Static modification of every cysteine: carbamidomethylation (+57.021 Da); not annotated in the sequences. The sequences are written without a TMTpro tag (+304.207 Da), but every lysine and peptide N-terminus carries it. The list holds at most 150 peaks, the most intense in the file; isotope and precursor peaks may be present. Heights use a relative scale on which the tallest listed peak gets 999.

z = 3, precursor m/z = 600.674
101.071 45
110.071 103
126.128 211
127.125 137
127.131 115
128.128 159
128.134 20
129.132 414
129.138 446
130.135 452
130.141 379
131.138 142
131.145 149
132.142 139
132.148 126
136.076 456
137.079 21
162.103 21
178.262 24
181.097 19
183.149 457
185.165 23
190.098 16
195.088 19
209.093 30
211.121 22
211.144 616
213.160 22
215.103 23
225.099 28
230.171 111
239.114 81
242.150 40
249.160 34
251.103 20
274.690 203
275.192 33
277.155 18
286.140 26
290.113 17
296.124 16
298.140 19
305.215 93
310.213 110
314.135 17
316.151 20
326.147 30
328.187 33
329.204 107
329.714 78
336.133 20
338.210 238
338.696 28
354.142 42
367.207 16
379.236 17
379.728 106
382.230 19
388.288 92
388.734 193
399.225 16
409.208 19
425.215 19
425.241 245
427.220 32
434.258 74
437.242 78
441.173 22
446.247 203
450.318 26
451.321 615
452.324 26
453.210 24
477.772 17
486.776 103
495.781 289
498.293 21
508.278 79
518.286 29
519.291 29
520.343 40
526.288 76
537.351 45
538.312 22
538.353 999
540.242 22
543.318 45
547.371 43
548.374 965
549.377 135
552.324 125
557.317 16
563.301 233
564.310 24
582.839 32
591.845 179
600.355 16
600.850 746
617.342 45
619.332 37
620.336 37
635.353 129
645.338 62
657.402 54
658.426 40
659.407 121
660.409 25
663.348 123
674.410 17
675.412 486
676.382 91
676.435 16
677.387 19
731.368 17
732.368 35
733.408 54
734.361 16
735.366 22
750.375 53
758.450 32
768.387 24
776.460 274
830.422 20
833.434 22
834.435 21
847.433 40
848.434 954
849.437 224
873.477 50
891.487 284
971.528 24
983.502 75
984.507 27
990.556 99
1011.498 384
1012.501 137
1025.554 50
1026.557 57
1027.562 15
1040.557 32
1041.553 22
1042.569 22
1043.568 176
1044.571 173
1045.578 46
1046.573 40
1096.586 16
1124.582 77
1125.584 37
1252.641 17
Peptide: EELGDYLQPK
ID confidence: near certain
Chemical formula: C69[13C]14H132N14[15N]4O25; Monoisotopic mass: 1798.9962 Da; From protein: Large ribosomal subunit protein mL46 (Mrpl46, Q9EQI8); Protein positions: 256-265; Taxon: Mus musculus; Observed mass: 1799.000 Da
Fragment matches: 548.374 is y2; 848.434 is b5; 451.321 is y1; 136.076 is imm(Y); 130.135 is tag reporter; 129.138 is tag reporter; 129.132 is tag reporter; 1011.498 is b6; 130.141 is tag reporter; 563.301 is b2; 849.437 is b5 isotope; 126.128 is tag reporter; 274.690 is y2++; 128.128 is tag reporter; 131.145 is tag reporter; 131.138 is tag reporter; 132.142 is tag reporter; 127.125 is tag reporter; 1012.501 is b6 isotope; 549.377 is y2 isotope; 132.148 is tag reporter; 659.407 is y3-NH3; 127.131 is tag reporter; 305.215 is whole tag; 676.382 is b3; 1124.582 is b7; 983.502 is a6; 434.258 is b1; 733.408 is b4; 101.071 is imm(Q); 658.426 is y3-H2O; 1125.584 is b7 isotope; 275.192 is y2++ isotope; 984.507 is a6 isotope; 286.140 is internal LGD; 452.324 is y1 isotope; 660.409 is y3-NH3 isotope; 137.079 is imm(Y) isotope; 128.134 is tag reporter; 830.422 is b5-H2O; 677.387 is b3 isotope; 1252.641 is b8; 676.435 is y3; 1096.586 is a7

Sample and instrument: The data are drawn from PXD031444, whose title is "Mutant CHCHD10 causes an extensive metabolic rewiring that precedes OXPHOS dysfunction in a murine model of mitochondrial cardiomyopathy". Species sampled: Mus musculus. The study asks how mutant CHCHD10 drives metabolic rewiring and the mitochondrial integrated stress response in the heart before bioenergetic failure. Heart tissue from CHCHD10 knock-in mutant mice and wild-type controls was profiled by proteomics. Sample details: material: heart. Enzyme used for proteolysis: trypsin. Fragment spectra were generated by HCD and measured on Orbitrap Fusion Lumos.